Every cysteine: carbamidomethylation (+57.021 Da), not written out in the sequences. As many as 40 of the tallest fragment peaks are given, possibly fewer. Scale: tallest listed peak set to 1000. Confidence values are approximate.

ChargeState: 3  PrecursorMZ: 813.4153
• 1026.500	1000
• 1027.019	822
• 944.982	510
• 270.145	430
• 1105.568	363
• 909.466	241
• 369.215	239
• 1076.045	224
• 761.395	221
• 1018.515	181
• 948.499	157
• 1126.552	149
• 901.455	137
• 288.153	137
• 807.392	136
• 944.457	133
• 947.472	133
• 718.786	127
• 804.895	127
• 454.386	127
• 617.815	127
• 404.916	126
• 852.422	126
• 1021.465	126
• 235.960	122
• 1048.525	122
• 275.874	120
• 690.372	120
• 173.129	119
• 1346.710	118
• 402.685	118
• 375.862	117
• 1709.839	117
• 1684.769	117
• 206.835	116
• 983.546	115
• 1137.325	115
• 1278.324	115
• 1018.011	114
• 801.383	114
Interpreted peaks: 761.395 -> y7 | 1048.525 -> y10 +TSV | 1105.568 -> y11 +G | 1346.710 -> y13 +LQ | 852.422 -> y17++ | 909.466 -> y18++ +N | 944.982 -> y19++ +A | 1026.500 -> y20++ +Y | 1076.045 -> y21++ +V | 1126.552 -> y22++ +T | 288.153 -> b3 +VST | 1018.011 -> y20-NH3++ | 270.145 -> b3-H2O | 369.215 -> b4-H2O | 1018.515 -> y20-NH3++ iso1
Candidate sequences:
1. VSTVYANNGSVLQGTSVASVYHGK 90%
Formula: C106H168N30O36
Error: +0.1 ppm
Matched intensity: 52%
Cleavages seen: 10 of 23
Neutral mass: 2437.224 Da
Residues the ladder does not order: V1-S2, N8-V11, L12-Q13, T15-V17, A18-K24

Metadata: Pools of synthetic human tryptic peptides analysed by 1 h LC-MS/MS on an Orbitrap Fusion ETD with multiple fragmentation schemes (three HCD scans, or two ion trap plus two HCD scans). MS/MS fragmentation: HCD. The sample consists of synthetic peptides.